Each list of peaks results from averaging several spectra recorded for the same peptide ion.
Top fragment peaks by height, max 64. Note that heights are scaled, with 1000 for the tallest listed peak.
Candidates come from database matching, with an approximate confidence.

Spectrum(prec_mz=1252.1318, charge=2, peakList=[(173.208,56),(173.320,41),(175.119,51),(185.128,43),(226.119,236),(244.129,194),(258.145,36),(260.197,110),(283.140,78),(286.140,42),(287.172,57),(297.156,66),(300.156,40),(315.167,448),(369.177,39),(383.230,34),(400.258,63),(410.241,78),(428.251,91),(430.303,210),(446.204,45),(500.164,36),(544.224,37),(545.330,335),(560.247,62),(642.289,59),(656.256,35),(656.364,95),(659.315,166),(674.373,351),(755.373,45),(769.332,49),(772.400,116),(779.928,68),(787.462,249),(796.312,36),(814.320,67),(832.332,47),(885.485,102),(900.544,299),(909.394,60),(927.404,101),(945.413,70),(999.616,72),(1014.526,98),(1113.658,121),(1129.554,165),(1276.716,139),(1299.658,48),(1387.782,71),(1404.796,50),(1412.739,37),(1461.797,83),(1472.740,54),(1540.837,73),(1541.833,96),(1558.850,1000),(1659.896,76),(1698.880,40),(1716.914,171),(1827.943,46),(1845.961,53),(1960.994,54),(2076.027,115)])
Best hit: GSVAIDDEGTPGQYNVLIEN[Deamidated]GILK
ID confidence: 0.99
Close rivals: nothing close
Modifications: deamidation on N20; Chemical formula: C109H175N27O40; Calculated monoisotopic mass: 2502.2490 Da; Bond coverage: 18 of 23; Source protein: Metalloprotease TldD (tldD, P0AGG8); Protein positions: 307-330; Organism: Escherichia coli
Peak labels:
| m/z | ion |
|---|---|
| 185.128 | int(AI) |
| 226.119 | b3-H2O |
| 244.129 | b3 |
| 258.145 | int(SVA) |
| 260.197 | y2 |
| 283.140 | int(PGQ) |
| 286.140 | int(N[Deamidated]GI) |
| 287.172 | a4 |
| 297.156 | b4-H2O |
| 300.156 | int(AID) |
| 315.167 | b4 |
| 400.258 | a5 |
| 410.241 | b5-H2O |
| 428.251 | b5 |
| 430.303 | y4 |
| 446.204 | int(PGQY) |
| 545.330 | y5 |
| 560.247 | int(PGQYN) |
| 656.364 | y6-H2O |
| 659.315 | int(PGQYNV) |
| 674.373 | y6 |
| 769.332 | b8-H2O |
| 779.928 | y14(2+) |
| 787.462 | y7 |
| 900.544 | y8 |
| 927.404 | b10-H2O |
| 945.413 | b10 |
| 999.616 | y9 |
| 1113.658 | y10 |
| 1276.716 | y11 |
| 1461.797 | y13 |
| 1540.837 | y14-H2O |
| 1541.833 | y14-NH3 |
| 1558.850 | y14 |
| 1659.896 | y15 |
| 1716.914 | y16 |
| 1827.943 | y17-H2O |
| 1845.961 | y17 |
| 1960.994 | y18 |
| 2076.027 | y19 |

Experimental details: Material from Escherichia coli was analysed. Precursors were fragmented using HCD.